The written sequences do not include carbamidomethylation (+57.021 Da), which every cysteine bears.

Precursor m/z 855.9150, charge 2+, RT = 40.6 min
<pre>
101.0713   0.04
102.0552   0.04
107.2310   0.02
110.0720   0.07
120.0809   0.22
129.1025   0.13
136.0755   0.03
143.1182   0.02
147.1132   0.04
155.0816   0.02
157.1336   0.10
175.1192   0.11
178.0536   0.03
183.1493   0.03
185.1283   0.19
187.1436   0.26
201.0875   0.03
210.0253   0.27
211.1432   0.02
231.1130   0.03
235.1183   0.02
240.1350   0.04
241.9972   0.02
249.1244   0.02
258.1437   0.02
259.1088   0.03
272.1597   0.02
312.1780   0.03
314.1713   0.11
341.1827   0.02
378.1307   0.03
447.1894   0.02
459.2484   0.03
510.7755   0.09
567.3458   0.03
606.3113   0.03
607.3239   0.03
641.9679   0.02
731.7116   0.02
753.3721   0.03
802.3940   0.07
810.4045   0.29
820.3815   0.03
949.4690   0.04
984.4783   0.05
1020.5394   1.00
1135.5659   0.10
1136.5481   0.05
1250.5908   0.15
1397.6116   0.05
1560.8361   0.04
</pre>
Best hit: IAEFDDPLGFFFHR
Certainty: 99%
Backbone bonds with an ion: 10 of 13
Protein: Uncharacterized protein (ACA1_207500, L8GZG7)
Position in protein: 98-111
Neutral mass: 1709.815 Da
Ion assignments: y1 175.1192; y2 312.1780; y3 459.2484; y4 606.3113; y6 810.4045; y8 1020.5394; y8²⁺ 510.7755; y9 1135.5659; y10 1250.5908; b2 185.1283; b3 314.1713; a2 157.1336; internal PL-CO 183.1493; internal AE 201.0875; internal PL 211.1432; internal FDD 378.1307; imm E 102.0552; imm H 110.0720; imm F 120.0809

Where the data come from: Species sampled: Acanthamoeba castellanii str. Neff. The sample: strain: Neff; material: purified mature cyst walls. enzyme=trypsin.